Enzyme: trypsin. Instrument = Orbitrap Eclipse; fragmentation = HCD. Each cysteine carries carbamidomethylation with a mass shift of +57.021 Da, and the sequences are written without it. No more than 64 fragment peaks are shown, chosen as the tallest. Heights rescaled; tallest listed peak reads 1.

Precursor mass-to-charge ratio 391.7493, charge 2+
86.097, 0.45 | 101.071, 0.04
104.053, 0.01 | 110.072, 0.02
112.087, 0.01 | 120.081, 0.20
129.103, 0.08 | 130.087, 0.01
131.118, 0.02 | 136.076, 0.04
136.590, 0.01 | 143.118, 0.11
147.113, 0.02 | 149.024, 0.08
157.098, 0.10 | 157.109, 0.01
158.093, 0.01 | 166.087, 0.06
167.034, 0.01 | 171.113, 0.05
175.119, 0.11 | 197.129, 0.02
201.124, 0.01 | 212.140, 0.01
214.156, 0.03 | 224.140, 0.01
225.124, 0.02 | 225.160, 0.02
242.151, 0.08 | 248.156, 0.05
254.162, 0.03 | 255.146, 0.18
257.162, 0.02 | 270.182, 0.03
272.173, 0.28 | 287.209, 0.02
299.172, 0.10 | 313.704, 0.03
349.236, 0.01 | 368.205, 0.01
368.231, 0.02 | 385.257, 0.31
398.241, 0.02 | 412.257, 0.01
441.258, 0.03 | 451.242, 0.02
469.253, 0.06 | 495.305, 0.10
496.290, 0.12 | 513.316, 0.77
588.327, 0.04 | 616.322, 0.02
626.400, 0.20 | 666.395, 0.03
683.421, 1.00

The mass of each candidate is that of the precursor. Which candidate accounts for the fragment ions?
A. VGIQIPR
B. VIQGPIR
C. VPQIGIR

A. The counts of b and y ions that match are 11 for A, 4 for B and 3 for C.

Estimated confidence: 99%
Peak identities: 86.097 -> imm L/I, 101.071 -> imm Q, 112.087 -> imm R-NH3, 129.103 -> a2, 143.118 -> int. GI-CO, 157.098 -> b2, 157.109 -> y1-H2O, 158.093 -> y1-NH3, 171.113 -> int. GI, 175.119 -> y1, 214.156 -> int. IQ-CO, 242.151 -> int. IQ, 254.162 -> y2-H2O, 255.146 -> y2-NH3, 257.162 -> y4++, 270.182 -> b3, 272.173 -> y2, 299.172 -> int. GIQ, 313.704 -> y5++, 368.231 -> y3-NH3, 385.257 -> y3, 398.241 -> b4, 412.257 -> int. GIQI, 495.305 -> y4-H2O, 496.290 -> y4-NH3, 513.316 -> y4, 626.400 -> y5, 666.395 -> y6-NH3, 683.421 -> y6